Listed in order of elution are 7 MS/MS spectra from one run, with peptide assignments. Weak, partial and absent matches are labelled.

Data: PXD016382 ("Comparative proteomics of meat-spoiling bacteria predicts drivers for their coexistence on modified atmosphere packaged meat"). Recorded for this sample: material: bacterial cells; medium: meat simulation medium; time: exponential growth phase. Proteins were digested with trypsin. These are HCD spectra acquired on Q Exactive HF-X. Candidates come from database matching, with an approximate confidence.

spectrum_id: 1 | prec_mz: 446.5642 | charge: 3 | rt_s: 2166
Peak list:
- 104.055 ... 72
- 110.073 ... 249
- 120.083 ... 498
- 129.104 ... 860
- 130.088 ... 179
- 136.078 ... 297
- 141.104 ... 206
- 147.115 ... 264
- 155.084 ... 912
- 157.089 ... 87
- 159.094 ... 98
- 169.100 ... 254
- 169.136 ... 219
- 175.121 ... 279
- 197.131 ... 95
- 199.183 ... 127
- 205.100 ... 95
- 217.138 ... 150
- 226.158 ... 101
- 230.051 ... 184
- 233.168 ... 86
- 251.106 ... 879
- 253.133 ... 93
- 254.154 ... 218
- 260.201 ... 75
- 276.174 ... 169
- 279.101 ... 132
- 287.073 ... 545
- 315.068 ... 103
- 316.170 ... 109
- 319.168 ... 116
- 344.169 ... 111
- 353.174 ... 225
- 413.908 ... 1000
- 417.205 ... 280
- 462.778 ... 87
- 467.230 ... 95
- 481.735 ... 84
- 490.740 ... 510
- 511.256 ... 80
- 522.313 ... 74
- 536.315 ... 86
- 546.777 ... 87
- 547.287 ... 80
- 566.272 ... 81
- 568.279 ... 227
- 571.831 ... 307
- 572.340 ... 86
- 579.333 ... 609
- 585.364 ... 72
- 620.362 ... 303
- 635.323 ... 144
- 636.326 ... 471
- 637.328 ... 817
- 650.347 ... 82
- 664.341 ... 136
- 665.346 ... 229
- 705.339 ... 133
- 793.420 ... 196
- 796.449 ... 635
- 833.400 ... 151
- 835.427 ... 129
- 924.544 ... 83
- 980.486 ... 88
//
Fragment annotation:
y1+ 147.115
y5++ 253.133
y8+ 835.427
y9++ 511.256
y10++ 546.777
b3+ 316.170
y1-H2O+ 129.104
y1-NH3+ 130.088
a2+ 217.138
Imm-M 104.055
Imm-W 159.094
Best hit: IMAWSDKSDGVK with an M+1 precursor
Conf.: 0.75
Observed mass: 1336.671 Da (M+1 peak)

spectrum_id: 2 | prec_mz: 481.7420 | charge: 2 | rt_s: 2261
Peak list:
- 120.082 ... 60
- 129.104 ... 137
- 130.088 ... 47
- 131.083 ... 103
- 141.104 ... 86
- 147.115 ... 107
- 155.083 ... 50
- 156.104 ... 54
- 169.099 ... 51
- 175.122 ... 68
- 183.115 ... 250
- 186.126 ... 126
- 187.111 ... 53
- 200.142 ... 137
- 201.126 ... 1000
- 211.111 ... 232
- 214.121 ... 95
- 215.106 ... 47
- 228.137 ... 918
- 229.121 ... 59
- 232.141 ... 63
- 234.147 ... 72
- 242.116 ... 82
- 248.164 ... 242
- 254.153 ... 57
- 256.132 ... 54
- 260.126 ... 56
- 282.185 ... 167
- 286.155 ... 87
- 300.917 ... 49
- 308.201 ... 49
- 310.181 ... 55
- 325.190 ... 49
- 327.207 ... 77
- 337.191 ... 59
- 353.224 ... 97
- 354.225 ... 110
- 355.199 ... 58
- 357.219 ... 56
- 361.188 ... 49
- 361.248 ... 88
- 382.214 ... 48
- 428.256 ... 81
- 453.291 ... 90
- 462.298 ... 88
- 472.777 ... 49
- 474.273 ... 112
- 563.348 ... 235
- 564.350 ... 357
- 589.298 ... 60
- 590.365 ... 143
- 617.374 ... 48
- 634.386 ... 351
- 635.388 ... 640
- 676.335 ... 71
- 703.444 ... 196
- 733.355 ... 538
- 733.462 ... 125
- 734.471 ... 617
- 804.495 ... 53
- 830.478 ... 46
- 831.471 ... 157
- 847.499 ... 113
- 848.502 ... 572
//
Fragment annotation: nothing assigned
Best hit: unassigned
Observed mass: 961.469 Da

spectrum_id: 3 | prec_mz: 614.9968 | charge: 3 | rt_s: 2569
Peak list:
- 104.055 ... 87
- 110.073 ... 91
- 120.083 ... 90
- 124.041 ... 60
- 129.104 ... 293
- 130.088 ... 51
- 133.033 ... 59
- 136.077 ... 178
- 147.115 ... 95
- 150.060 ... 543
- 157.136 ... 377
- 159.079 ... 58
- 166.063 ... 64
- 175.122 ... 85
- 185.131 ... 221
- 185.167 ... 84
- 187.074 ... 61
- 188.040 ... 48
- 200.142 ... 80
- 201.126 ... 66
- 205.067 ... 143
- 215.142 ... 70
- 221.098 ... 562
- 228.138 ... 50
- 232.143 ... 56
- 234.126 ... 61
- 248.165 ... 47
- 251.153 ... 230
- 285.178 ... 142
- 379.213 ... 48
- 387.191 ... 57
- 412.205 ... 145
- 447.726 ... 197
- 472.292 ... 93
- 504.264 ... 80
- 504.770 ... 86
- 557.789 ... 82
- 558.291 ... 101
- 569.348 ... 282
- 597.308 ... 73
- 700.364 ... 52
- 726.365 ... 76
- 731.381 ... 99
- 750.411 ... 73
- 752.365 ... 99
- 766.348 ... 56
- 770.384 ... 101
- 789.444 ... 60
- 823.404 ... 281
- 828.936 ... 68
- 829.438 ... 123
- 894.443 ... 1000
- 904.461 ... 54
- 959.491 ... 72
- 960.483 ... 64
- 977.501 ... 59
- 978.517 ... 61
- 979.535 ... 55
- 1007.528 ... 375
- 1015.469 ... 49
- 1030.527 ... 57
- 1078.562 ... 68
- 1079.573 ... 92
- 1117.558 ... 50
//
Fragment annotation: nothing assigned
Best hit: unknown
Observed mass: 1841.969 Da

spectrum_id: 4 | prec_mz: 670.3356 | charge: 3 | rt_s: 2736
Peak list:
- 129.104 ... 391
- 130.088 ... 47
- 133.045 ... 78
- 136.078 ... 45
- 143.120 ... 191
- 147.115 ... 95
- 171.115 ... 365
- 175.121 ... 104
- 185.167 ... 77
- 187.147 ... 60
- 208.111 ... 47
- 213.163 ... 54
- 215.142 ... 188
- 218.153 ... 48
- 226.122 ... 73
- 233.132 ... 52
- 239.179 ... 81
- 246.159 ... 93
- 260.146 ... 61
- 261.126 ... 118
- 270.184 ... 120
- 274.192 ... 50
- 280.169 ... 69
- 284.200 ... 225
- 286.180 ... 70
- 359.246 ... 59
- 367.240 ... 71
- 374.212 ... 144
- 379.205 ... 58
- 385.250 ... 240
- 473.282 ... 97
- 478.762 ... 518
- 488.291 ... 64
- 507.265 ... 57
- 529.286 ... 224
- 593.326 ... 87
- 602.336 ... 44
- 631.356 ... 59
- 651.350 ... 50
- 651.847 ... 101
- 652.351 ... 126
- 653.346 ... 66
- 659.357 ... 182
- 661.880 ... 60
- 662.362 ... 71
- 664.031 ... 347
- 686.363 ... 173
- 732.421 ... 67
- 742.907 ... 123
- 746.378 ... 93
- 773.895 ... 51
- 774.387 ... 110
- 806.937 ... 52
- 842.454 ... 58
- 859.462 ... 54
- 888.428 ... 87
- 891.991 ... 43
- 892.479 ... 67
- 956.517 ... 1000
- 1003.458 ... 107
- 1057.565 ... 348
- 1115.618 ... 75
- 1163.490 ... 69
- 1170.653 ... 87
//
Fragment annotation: nothing assigned
Best hit: unassigned
Observed mass: 2007.985 Da

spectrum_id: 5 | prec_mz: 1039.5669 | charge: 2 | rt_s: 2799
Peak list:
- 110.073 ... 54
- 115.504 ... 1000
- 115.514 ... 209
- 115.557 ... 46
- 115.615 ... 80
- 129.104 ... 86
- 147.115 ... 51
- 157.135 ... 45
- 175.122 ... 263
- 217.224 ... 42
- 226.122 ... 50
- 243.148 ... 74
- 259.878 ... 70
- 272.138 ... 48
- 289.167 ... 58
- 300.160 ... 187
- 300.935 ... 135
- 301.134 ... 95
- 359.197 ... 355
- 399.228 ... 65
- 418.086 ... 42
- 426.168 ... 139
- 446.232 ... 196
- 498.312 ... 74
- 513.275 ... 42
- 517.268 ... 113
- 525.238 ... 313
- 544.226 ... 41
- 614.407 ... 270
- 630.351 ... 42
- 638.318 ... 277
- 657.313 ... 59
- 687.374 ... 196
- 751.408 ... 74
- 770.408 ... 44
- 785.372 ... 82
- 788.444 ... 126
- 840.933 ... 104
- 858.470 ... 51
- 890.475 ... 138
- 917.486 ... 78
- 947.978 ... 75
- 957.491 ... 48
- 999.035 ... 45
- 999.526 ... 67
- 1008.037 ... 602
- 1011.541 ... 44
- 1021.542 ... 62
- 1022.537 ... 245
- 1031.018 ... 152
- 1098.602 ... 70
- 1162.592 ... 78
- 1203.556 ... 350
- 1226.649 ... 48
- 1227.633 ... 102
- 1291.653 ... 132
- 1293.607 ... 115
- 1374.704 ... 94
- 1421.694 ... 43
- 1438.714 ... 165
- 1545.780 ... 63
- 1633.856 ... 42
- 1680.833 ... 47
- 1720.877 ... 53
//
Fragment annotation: nothing assigned
Best hit: none found
Observed mass: 2077.119 Da

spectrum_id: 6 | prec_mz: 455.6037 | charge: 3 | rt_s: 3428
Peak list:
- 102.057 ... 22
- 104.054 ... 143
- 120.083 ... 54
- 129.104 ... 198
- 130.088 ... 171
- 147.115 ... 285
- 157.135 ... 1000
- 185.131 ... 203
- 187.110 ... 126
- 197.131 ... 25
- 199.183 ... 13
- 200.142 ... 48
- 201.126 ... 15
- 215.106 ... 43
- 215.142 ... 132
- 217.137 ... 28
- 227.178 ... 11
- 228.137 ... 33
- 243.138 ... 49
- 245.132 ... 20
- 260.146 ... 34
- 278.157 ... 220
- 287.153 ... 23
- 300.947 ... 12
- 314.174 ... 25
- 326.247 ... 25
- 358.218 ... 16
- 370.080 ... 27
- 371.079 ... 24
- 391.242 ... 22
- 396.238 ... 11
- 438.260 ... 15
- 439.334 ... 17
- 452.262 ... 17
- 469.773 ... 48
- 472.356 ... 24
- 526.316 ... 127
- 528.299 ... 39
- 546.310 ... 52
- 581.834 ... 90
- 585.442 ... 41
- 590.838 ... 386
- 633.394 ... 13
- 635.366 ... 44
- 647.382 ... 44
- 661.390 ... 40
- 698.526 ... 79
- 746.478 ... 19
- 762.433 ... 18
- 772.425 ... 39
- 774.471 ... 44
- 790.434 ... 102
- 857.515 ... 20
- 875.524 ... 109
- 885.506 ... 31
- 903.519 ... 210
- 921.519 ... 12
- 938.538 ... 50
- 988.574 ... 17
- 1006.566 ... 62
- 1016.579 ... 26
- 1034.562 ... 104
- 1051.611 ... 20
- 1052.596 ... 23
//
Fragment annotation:
y1+ 147.115
y8++ 526.316
y9++ 590.838
b2+ 185.131
b3+ 314.174
y1-H2O+ 129.104
y1-NH3+ 130.088
y9-H2O++ 581.834
a2+ 157.135
Imm-E 102.057
Imm-F 120.083
Best hit: LAEKNHFHKLK
Conf.: 0.30
Observed mass: 1363.789 Da

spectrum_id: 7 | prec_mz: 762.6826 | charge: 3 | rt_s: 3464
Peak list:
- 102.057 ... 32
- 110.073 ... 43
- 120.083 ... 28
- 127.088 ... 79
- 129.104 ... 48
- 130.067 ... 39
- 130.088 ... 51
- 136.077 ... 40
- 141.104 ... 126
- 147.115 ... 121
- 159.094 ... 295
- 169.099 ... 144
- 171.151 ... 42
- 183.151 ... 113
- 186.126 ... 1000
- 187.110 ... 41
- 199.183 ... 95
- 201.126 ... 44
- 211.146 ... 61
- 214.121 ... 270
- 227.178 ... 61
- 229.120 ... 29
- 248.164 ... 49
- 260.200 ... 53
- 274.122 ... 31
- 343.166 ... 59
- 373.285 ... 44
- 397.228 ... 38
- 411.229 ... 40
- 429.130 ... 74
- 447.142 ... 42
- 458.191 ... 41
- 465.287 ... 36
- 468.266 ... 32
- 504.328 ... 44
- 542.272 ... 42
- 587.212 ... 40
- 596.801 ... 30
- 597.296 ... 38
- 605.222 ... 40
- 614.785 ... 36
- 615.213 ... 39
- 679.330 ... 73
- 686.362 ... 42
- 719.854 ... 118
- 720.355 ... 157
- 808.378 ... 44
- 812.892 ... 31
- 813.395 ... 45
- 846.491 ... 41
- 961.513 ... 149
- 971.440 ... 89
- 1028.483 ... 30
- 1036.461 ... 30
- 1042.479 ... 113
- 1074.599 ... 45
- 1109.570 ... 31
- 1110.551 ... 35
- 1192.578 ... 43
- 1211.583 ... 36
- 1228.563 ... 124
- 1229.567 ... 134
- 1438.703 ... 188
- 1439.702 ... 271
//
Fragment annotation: nothing assigned
Best hit: no confident match
Observed mass: 2285.026 Da